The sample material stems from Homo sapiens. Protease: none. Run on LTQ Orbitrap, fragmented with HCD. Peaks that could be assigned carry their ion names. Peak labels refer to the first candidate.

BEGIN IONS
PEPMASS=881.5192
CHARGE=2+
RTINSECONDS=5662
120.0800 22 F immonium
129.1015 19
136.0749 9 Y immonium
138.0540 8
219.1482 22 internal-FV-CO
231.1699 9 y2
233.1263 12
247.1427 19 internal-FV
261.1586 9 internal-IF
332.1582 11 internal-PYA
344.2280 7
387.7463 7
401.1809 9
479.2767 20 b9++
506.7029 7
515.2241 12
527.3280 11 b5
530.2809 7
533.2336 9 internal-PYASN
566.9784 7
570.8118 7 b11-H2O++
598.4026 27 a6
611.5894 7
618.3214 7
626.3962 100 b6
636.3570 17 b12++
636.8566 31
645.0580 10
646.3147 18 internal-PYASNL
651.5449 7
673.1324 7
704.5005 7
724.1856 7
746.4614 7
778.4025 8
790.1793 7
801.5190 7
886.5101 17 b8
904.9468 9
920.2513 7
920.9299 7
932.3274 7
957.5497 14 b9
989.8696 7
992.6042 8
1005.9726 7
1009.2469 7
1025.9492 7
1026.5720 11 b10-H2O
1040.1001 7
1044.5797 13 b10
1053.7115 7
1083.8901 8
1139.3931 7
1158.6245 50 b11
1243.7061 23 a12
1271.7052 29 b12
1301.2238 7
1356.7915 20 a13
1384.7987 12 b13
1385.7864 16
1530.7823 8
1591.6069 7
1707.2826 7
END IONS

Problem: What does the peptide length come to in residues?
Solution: A total of 16 residues.

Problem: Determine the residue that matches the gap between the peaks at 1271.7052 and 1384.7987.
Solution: The separation is 113.0935, consistent with leucine or isoleucine (L/I) at residue mass 113.0841.

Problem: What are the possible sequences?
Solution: RSGLIVPYASNLIFVL
How sure: 99%

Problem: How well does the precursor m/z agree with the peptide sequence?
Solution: +2.8 ppm, based on a calculated m/z of 881.5167.

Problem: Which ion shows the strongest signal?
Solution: The peak at m/z 626.3962 belongs to b6, i.e. the first 6 residues (RSGLIV), charge 1+.